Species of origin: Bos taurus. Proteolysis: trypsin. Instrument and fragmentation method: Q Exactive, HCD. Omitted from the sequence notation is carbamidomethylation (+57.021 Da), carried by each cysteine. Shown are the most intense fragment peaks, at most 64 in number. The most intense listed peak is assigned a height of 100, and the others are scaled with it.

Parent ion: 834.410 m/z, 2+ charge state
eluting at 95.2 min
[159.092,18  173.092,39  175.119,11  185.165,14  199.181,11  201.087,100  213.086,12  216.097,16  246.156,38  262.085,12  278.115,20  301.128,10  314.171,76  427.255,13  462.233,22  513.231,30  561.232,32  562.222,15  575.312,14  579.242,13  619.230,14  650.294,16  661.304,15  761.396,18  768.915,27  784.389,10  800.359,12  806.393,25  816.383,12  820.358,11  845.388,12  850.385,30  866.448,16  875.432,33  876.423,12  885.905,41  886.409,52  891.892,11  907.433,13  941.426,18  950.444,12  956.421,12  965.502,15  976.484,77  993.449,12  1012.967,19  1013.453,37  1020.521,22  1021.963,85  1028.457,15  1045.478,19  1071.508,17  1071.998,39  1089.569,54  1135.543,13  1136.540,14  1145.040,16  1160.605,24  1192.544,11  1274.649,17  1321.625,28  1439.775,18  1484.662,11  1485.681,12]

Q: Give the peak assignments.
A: [(159.092, "imm. W"), (175.119, "y1"), (213.086, "b2-H2O"), (246.156, "y2"), (462.233, "y4"), (561.232, "b5-H2O"), (575.312, "y5"), (579.242, "b5"), (761.396, "y6"), (875.432, "y7"), (976.484, "y8"), (1089.569, "y9"), (1160.605, "y10"), (1274.649, "y11")]

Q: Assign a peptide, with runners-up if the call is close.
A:
1. ETYNALTNWLTDAR, 90%

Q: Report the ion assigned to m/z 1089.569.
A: For m/z 1089.569, the assignment is y9: the last 9 residues (LTNWLTDAR), charge 1+.

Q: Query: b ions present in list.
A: b5.